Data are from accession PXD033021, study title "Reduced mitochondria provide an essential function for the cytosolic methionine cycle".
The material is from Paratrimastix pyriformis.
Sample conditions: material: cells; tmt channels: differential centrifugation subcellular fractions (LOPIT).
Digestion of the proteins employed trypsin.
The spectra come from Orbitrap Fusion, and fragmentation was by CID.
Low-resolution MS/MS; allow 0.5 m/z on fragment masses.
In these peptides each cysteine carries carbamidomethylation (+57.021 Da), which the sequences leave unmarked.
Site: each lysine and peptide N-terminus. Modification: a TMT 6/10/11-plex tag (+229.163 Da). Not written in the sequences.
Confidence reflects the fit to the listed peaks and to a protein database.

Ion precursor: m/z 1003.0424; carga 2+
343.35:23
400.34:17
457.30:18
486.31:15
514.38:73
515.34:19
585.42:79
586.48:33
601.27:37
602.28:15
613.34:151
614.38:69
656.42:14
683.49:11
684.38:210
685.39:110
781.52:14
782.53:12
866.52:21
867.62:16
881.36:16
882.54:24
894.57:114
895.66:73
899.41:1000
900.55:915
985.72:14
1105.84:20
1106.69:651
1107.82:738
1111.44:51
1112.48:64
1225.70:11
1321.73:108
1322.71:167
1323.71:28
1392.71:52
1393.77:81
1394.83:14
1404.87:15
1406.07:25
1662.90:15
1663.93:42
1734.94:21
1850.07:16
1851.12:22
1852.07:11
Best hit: LGGGVAPLPDPSNPTMPR [confident]
Mods: only the fixed ones; Formula: C85[13C]4H146N23[15N]O26S; Cleavages seen: 9 of 17; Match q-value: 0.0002; Protein match: dihydropyrimidine dehydrogenase (NADP(+)) (PAPYR_7651, A0ABQ8UI72); Position in protein: 492-509; Precursor neutral mass: 2004.070 Da; Order taken from the database: P9-D10, P11-N13, P14-R18
Explained peaks:
- 899.41: y8
- 1106.69: b10
- 684.38: b6
- 613.34: b5
- 894.57: b8
- 685.39: b6 isotope
- 1321.73: y12
- 585.42: a5
- 514.38: b4
- 895.66: b8 isotope
- 614.38: b5 isotope
- 1392.71: y13
- 1111.44: y10
- 601.27: y5
- 882.54: y8-NH3
- 343.35: b1
- 866.52: a8
- 515.34: b4 isotope
- 457.30: b3
- 602.28: y5 isotope
- 1404.87: b13
- 781.52: b7